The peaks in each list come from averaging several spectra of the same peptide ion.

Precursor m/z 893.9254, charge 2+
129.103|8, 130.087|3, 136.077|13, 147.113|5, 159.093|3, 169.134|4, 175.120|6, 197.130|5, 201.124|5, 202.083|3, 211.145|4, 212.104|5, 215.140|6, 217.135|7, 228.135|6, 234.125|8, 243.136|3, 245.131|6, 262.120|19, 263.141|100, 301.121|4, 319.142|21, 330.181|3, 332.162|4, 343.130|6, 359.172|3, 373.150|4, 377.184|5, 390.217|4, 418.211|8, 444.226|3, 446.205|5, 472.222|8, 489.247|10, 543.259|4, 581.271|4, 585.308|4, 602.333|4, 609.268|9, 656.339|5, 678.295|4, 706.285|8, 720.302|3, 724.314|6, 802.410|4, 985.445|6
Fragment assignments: 263.141 (y2 +PF) | 377.184 (y3 +N) | 985.445 (y8) | 262.120 (b2 +NF) | 319.142 (b3 +G) | 418.211 (b4 +V) | 489.247 (b5 +A) | 602.333 (b6 +I) | 802.410 (b8 +AE) | 245.131 (y2-H2O) | 359.172 (y3-H2O) | 472.222 (b5-NH3) | 585.308 (b6-NH3) | 656.339 (b7-NH3) | 234.125 (a2) | 390.217 (a4) | 202.083 (internal SN) | 212.104 (internal NP) | 228.135 (internal GVA) | 332.162 (internal PFS) | 446.205 (internal PFSN) | 609.268 (internal PFSNY) | 136.077 (imm. Y)
Match: NFGVAIAEPFSNYNPF (0.99)
Modifications: none
Elemental formula: C85H115N19O24
Theoretical neutral mass: 1785.8362 Da
Share of listed intensity explained: 71%
Source protein: Uncharacterized protein YejG (yejG, P0AD21)
Location: 99-114
Taxon: Escherichia coli

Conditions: The sample was obtained from Escherichia coli. The experiment used HCD for fragmentation.